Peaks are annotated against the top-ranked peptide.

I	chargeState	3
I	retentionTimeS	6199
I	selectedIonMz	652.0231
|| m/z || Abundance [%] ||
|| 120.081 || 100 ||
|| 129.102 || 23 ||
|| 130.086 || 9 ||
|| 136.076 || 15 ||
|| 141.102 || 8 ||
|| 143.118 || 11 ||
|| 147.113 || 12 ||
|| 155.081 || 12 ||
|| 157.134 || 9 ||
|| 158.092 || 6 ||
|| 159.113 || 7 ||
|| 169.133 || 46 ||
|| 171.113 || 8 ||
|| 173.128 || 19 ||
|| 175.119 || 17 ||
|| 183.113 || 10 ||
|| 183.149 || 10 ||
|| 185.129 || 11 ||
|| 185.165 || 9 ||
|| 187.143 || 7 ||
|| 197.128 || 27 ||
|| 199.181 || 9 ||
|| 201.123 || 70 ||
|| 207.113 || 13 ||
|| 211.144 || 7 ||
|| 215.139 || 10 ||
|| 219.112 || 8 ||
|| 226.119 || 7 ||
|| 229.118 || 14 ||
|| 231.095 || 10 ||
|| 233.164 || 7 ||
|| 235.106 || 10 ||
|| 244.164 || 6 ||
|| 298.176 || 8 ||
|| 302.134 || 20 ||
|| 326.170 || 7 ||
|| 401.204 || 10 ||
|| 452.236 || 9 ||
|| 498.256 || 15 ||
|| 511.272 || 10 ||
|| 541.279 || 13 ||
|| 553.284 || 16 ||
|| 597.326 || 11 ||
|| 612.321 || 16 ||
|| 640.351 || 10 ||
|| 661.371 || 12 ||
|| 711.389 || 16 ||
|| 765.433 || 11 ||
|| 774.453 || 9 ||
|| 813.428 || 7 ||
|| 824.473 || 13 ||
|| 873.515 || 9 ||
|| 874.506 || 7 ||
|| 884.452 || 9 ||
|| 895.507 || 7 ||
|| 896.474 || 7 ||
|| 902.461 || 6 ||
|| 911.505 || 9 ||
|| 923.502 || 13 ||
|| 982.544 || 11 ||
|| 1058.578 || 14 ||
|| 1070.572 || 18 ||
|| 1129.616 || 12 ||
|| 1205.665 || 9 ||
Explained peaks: imm(F) (120.081) | a2 (201.123) | b2 (229.118) | a3 (298.176) | internal TEA (302.134) | b3 (326.170) | internal VTEA (401.204) | internal PVTEA (498.256) | y5 (511.272) | internal PVTEAV (597.326) | y6 (612.321) | y7 (711.389) | y8 (824.473) | y9 (895.507) | y18-NH3++ (911.505) | y10 (982.544) | y11 (1129.616)
Putative IDs:
#1 DLPVTEAVFSALVTGHARA (confident, 99%)
PTMs: none | Chemical formula: C87H140N24O27 | Intensity explained: 39% | Bond coverage: 9 of 18 | Source protein: Leucine-rich PPR motif-containing protein, mitochondrial (LRPPRC, P42704) | Residues: 227-245 | Species: Homo sapiens | Precursor neutral mass: 1953.047 Da | Cleavage: one end was not made by the enzyme | Stretches of unproven order: D1-L2, V4-V8, G15-A19

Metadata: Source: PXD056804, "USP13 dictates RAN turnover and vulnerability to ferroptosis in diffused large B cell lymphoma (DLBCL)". The origin of the sample is Homo sapiens. The study sought substrates of the deubiquitinase USP13, which is implicated in diffuse large B cell lymphoma. HEK293T cells were transfected with empty vector or a USP13 plasmid, and label-free LC-MS/MS was used to find proteins upregulated by USP13 overexpression and proteins co-immunoprecipitated with USP13. Two replicate runs per condition are included. Sample conditions: strain: HEK293T; material: cells; genotype: empty vector; medium: DMEM with 10% fetal bovine serum; time: 48 h after transfection. Digestion was done with trypsin. Acquisition details: instrument Q Exactive, fragmentation HCD.